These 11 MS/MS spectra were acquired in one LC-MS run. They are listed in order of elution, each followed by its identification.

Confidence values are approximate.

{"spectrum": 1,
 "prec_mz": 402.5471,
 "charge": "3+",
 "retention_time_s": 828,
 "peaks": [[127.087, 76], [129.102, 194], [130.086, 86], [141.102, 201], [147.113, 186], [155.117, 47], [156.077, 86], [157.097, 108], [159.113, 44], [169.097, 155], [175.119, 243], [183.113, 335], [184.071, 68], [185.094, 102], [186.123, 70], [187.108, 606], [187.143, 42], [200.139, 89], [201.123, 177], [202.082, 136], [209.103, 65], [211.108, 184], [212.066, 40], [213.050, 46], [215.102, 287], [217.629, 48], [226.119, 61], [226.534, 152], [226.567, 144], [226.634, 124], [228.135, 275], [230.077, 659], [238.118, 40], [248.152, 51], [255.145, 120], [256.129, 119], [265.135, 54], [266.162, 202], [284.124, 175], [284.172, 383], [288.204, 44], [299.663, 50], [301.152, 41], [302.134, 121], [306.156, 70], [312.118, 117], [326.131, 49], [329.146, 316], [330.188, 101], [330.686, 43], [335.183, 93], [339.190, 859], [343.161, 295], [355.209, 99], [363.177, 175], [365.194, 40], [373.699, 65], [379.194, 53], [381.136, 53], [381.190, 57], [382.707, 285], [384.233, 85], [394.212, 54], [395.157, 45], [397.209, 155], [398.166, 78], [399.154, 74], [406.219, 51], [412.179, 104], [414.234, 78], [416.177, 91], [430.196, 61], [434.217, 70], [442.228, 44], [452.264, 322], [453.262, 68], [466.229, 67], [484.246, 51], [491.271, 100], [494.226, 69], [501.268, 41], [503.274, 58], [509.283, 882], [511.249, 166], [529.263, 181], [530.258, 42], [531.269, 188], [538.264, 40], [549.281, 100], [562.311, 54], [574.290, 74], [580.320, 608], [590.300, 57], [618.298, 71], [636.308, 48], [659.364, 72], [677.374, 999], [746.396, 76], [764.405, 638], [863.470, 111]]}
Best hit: LNDVSPAGPAHK
Assignment confidence: near certain
Calculated monoisotopic mass: 1204.6200 Da
Ions assigned: y7 (677.374), y5 (509.283), y7 2+ (339.190), internal ND (230.077), y8 (764.405), y6 (580.320), internal VS (187.108), y2 (284.172), y4 (452.264), internal NDV (329.146), b3 (343.161), internal DV (215.102), y8 2+ (382.707), b2 (228.135), y2-H2O (266.162), internal PA-CO (141.102), y1-H2O (129.102), internal PAGPAH (531.269), y1 (147.113), b2-NH3 (211.108), b5 (529.263), internal GPAH (363.177), internal DVS-H2O (284.124), b5-H2O (511.249), internal PA (169.097), internal ND-CO (202.082), y4 2+ (226.634), internal DVS (302.134), y5 2+ (255.145), internal SPA (256.129), y9 (863.470), y3 (355.209), internal NDVS (416.177), a2 (200.139), y1-NH3 (130.086), a4 (414.234), y8-H2O (746.396), internal PAH (306.156), y8-H2O 2+ (373.699), internal AH (209.103), internal PAG (226.119), b3-NH3 (326.131), b4 (442.228), internal VS-CO (159.113), a5 (501.268), internal SPA-H2O (238.118), y11-NH3 2+ (538.264)

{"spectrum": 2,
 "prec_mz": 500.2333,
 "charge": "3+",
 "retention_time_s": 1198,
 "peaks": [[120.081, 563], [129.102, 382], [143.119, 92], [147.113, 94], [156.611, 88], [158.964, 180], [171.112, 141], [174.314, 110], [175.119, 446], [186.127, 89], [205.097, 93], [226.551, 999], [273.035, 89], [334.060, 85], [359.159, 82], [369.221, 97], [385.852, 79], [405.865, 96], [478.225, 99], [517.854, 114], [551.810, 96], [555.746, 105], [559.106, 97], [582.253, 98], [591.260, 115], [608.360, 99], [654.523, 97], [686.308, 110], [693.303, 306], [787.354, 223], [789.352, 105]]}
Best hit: LGFAGEHTEMNHR
Assignment confidence: near certain
Calculated monoisotopic mass: 1497.6783 Da
Ions assigned: imm. F (120.081), y1 (175.119), y12 2+ (693.303), y6 (787.354), b2 (171.112), y10 2+ (591.260), y5 (686.308), y9 2+ (555.746), y10-H2O 2+ (582.253), y3-NH3 2+ (205.097), a2 (143.119)

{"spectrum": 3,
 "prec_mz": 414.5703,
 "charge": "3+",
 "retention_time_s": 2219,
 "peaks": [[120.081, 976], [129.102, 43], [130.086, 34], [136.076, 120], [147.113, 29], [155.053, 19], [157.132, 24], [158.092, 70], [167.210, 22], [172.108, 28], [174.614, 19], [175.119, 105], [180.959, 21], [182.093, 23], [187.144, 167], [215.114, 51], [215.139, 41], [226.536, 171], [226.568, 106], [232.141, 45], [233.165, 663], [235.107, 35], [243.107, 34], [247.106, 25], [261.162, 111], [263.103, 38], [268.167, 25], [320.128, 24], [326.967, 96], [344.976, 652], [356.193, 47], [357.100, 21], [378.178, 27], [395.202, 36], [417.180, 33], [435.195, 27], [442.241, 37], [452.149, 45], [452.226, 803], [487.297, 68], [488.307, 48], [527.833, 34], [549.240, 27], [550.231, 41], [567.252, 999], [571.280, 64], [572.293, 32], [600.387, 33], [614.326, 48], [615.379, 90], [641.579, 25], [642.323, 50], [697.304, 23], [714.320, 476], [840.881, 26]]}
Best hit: RGLDEAIALQR
Assignment confidence: very likely
Calculated monoisotopic mass: 1240.6888 Da
Ions assigned: y1 (175.119), y1-NH3 (158.092), y4 (487.297), b5 (571.280), b6 (642.323), a6 (614.326), b4 (442.241), y5 (600.387)

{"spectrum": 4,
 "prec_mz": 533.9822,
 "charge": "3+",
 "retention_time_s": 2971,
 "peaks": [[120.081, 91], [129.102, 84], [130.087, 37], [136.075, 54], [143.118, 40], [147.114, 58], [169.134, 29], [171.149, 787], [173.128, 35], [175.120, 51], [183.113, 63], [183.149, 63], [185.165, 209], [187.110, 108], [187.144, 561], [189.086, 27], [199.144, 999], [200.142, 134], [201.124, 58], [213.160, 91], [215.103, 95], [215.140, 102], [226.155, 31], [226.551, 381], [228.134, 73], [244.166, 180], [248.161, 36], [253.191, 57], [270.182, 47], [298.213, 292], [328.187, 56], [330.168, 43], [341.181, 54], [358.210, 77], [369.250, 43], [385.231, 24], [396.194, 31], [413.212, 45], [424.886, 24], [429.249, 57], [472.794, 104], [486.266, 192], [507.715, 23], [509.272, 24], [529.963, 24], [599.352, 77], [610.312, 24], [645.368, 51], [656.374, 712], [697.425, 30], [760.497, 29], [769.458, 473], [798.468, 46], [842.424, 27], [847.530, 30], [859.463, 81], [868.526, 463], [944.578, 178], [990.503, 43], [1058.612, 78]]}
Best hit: TIDVINPSTGKLITK
Assignment confidence: near certain
Calculated monoisotopic mass: 1598.9243 Da
Ions assigned: a2 (187.144), y9 (944.578), y9 2+ (472.794), b2 (215.140), y1-H2O (129.102), y10 (1058.612), y1 (147.114), internal IDV (328.187), b3 (330.168), y1-NH3 (130.087), y2 (248.161), y8 (847.530), y7 (760.497)
Probably mixed in: VVVLGLGANPK (2+), giving b2 (199.144), y2 (244.166), b3 (298.213), y3 (358.210), y4 (429.249), y5 (486.266), y6 (599.352), y7 (656.374), y8 (769.458), y9 (868.526)

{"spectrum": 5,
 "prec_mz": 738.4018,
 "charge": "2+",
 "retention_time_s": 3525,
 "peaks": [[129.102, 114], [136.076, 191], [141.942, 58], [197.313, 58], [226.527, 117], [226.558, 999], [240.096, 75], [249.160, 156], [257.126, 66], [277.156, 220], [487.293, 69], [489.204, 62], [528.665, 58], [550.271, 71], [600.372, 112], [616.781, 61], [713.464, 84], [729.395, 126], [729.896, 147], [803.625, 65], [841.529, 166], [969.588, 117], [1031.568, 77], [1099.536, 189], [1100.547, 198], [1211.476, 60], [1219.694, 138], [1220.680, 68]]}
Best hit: QQSYQQLLVNVR
Assignment confidence: near certain
Calculated monoisotopic mass: 1474.7892 Da
Ions assigned: imm. Y (136.076), y7 (841.529), p-NH3 2+ (729.896), y10 (1219.694), p-H2O 2+ (729.395), y8 (969.588), y5 (600.372), y6 (713.464), b2-NH3 (240.096), y4 (487.293), b2 (257.126), b4-H2O (489.204)

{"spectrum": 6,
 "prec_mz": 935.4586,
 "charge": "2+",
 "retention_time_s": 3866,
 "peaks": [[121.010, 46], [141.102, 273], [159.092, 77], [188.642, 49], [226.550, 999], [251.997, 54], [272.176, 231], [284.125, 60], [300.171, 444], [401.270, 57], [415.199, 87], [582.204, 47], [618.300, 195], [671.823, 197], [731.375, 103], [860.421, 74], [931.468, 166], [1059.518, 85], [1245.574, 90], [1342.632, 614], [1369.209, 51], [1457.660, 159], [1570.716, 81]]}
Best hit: IWLDPGEQAEIGNANSR
Assignment confidence: near certain
Calculated monoisotopic mass: 1868.9017 Da
Ions assigned: y13 (1342.632), b2 (300.171), a2 (272.176), y13 2+ (671.823), y6 (618.300), y9 (931.468), y14 (1457.660), y7 (731.375), y12 (1245.574), internal WLD (415.199), y10 (1059.518), y15 (1570.716), imm. W (159.092), y8 (860.421), internal PGE (284.125)

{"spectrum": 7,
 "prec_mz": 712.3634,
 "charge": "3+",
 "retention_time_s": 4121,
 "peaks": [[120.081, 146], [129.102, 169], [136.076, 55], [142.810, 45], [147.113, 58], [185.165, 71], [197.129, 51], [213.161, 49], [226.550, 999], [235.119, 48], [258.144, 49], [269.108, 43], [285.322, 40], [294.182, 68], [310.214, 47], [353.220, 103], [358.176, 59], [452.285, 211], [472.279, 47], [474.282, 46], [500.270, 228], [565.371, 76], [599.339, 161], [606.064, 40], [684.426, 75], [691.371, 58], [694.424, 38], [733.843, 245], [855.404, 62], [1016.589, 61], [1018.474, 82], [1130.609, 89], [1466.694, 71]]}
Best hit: M(+15.99)PLVLVPHDVYHEDWIR
Assignment confidence: very likely
Calculated monoisotopic mass: 2134.0670 Da
Ions assigned: y11 2+ (733.843), y7 (1018.474), y11 (1466.694), b3-CH4SO (294.182), y6 (855.404), b3 (358.176), imm. Y (136.076), y3 (474.282)

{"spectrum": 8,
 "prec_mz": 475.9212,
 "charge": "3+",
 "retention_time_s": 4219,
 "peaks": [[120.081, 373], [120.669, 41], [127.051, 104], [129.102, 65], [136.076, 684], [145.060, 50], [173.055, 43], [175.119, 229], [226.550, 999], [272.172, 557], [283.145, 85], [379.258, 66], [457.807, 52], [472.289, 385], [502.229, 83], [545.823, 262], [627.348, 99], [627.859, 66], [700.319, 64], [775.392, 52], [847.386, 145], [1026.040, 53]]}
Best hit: GDYFGELSLLRR
Assignment confidence: very likely
Calculated monoisotopic mass: 1424.7412 Da
Ions assigned: imm. Y (136.076), y8 2+ (472.289), imm. F (120.081), y9 2+ (545.823), y1 (175.119), y10 2+ (627.348), y6 2+ (379.258), a2 (145.060), b2 (173.055)

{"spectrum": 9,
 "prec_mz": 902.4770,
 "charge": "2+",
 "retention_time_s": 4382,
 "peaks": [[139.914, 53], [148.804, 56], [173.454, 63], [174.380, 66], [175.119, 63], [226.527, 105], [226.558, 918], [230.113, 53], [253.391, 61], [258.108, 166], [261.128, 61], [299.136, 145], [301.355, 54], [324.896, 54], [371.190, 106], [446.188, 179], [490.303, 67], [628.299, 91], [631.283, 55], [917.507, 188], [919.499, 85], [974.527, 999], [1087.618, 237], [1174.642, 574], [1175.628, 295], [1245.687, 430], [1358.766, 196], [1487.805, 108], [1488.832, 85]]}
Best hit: STQELASIGGLQELTTR
Assignment confidence: near certain
Calculated monoisotopic mass: 1802.9374 Da
Ions assigned: y9 (974.527), y11 (1174.642), y12 (1245.687), y10 (1087.618), y13 (1358.766), y8 (917.507), b4 (446.188), internal QE (258.108), b3-H2O (299.136), y14 (1487.805), y4 (490.303), y1 (175.119), internal TQ (230.113)

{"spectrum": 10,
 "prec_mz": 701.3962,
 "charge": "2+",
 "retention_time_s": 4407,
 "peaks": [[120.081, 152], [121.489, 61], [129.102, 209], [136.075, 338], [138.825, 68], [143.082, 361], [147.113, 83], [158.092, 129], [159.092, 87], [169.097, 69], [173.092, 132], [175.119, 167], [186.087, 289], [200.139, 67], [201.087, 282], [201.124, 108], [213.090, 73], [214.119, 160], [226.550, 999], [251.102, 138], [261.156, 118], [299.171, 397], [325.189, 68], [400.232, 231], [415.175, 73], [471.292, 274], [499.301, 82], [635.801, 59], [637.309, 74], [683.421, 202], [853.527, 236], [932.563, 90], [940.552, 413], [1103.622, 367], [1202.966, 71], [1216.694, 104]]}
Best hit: NALYSGLALVPGAR
Assignment confidence: near certain
Calculated monoisotopic mass: 1400.7776 Da
Ions assigned: y10 (940.552), b3 (299.171), y11 (1103.622), imm. Y (136.075), b2 (186.087), y9 (853.527), y4 (400.232), y7 (683.421), y1 (175.119), internal YS (251.102), a2 (158.092), y12 (1216.694), y5 (499.301), internal VPGA (325.189)

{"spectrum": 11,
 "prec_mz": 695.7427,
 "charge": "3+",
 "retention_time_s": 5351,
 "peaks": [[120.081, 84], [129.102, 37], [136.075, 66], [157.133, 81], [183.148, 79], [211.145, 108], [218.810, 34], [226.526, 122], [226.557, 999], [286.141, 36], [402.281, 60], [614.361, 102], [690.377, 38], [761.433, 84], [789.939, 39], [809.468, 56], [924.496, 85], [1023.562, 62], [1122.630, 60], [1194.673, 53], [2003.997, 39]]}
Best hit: LAPLLPTSVAVVYFPDVRK
Assignment confidence: very likely
Calculated monoisotopic mass: 2084.2034 Da
Ions assigned: y5 (614.361), y7 (924.496), imm. F (120.081), y6 (761.433), a2 (157.133), imm. Y (136.075), y8 (1023.562), y9 (1122.630), y3 (402.281), y1-H2O (129.102), internal PTS (286.141)

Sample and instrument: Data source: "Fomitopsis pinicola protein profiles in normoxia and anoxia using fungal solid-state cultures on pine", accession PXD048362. Organism: Fomitopsis pinicola. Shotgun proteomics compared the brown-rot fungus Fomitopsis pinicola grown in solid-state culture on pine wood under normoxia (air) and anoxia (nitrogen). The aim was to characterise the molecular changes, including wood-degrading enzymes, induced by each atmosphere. Digestion of the proteins employed trypsin. Instrument: Orbitrap Exploris 480.